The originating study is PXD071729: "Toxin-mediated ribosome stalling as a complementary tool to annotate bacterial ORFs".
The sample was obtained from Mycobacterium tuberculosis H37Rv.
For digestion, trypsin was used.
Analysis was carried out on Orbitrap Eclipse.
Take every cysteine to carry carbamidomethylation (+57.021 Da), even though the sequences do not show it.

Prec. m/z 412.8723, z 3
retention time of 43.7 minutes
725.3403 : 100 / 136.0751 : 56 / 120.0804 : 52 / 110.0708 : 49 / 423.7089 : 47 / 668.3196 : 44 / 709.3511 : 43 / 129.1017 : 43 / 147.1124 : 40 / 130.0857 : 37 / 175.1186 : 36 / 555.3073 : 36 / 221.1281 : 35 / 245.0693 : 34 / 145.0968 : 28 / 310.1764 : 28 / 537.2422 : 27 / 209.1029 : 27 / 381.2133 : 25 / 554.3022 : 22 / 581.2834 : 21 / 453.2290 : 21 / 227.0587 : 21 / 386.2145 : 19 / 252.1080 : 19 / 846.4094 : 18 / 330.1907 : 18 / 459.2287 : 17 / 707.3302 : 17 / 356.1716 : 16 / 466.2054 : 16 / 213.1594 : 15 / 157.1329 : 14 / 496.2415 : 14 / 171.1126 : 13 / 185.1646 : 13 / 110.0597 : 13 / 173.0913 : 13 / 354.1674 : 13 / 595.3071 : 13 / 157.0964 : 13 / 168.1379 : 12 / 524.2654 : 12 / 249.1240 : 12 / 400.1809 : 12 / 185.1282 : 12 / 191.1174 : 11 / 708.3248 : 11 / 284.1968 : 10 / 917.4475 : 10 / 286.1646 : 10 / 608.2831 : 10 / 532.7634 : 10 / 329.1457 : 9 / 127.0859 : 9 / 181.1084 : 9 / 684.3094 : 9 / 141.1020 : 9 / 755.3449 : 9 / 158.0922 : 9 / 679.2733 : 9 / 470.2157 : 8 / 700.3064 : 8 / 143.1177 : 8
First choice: ATFAHNVDAYK, probability 99%
Mods: none
Chemical formula: C56H81N15O17
Precursor mass error: +1.3 ppm
Bond coverage: 9 of 10
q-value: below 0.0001
Protein match: Trans-acting enoyl reductase (Rv2953, P9WGV5)
Position in protein: 354-364
Annotation: 110.0708 imm(H), 120.0804 imm(F), 129.1017 y1-H2O, 130.0857 y1-NH3, 136.0751 imm(Y), 145.0968 a2, 147.1124 y1, 173.0913 b2, 310.1764 y2, 329.1457 int(NVD), 356.1716 int(FAH), 381.2133 y3, 400.1809 int(NVDA), 423.7089 y7++, 459.2287 y8++, 466.2054 int(HNVD), 470.2157 int(FAHN), 496.2415 y4, 532.7634 y9++, 537.2422 b10-NH3++, 595.3071 y5, 709.3511 y6, 846.4094 y7, 917.4475 y8
Another precursor seems to contribute: VGSGAFMR (2+, m/z 412.71): 157.0964 b2, 175.1186 y1, 453.2290 y3, 524.2654 y4, 581.2834 y5, 668.3196 y6, 725.3403 y7